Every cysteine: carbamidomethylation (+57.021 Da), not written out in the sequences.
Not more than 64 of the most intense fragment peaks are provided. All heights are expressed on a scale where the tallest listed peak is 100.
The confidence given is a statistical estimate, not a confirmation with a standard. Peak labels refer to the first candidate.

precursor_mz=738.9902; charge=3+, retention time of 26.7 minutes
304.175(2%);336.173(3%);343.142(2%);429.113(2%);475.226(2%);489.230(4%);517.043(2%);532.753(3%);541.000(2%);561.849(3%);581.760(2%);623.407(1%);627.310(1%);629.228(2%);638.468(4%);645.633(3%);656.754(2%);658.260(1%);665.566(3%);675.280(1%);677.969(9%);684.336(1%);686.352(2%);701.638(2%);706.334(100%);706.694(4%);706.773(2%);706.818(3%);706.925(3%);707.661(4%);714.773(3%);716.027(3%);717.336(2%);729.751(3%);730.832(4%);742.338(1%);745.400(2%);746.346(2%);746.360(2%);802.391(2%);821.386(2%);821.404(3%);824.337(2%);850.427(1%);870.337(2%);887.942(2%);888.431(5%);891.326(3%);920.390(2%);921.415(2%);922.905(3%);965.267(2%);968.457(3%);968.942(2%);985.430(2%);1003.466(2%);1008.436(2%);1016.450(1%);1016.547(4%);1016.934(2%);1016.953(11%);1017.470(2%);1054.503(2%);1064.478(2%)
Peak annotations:
ion	m/z
b3-98	343.142
y10^2	475.226
y20^3	645.633
precursor-98^3	706.334
b14-98^2	717.336
y16^2	802.391
y9	821.386
b11-98	1054.503
Peptide call: IS[Phospho]CGGGINVDVNQHPDGGPGGK - very likely, 90%
Modified residues: phosphorylation on S2 | Error: -1.7 ppm | Explained intensity: 43% | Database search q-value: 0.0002 | From protein: Zinc finger protein 503 (ZNF503, Q96F45) | Residues: 284-305 | Organism: Homo sapiens | Observed mass: 2213.949 Da | Residues the ladder does not order: I1-S2, C3-G6, I7-N12, H14-K22

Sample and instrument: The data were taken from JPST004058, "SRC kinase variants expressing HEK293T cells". The specimen is from Homo sapiens. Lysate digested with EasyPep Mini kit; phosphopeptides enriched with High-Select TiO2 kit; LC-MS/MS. Sample details: strain: HEK293T; material: cell lysate; extract: TiO2 phosphopeptide enrichment; genotype: GFP only (control). Proteolysis: trypsin.